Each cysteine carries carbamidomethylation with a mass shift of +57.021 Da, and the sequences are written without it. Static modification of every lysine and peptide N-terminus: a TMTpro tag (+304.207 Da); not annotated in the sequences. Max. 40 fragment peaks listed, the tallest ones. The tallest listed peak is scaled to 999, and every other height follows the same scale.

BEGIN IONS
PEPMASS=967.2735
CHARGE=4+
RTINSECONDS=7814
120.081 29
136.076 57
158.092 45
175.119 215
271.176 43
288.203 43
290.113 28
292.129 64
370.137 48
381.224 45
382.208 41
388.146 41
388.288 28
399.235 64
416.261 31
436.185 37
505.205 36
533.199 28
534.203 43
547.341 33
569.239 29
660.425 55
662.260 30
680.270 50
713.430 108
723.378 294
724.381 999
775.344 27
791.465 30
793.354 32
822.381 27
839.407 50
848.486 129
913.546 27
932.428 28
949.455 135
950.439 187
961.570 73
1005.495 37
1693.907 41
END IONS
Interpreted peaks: 120.08 [imm F]; 158.09 [y1-17]; 175.12 [y1]; 547.34 [b2]; 660.43 [b3]; 713.43 [y7]; 791.47 [b4]; 848.49 [b5]; 913.55 [y9]; 961.57 [b6]; 1693.91 [y16]
Candidates, best first:
#1 ELLMGIFEMGWEKPSPIQEESIPIALSGR, probability 90%
PTMs: only the fixed ones
Formula: C163[13C]14H283N37[15N]4O50S2
Theoretical neutral mass: 3865.0655 Da
Share of listed intensity explained: 23%
Backbone bonds with an ion: 9 of 28
Protein: Probable ATP-dependent RNA helicase DDX6 (Ddx6, P54823)
Residues: 106-134
Precursor neutral mass: 3865.065 Da
Residues whose order the peaks leave open: E1-L2, F7-K13, P14-E20, S21-I22, P23-G28

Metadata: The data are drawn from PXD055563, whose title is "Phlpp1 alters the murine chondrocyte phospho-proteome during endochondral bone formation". The sample was obtained from Mus musculus. Conditions of this sample: material: chondrocytes; extract: total protein (unenriched); fraction: 05. The enzyme used for digestion was trypsin. The data come from Orbitrap Fusion Lumos.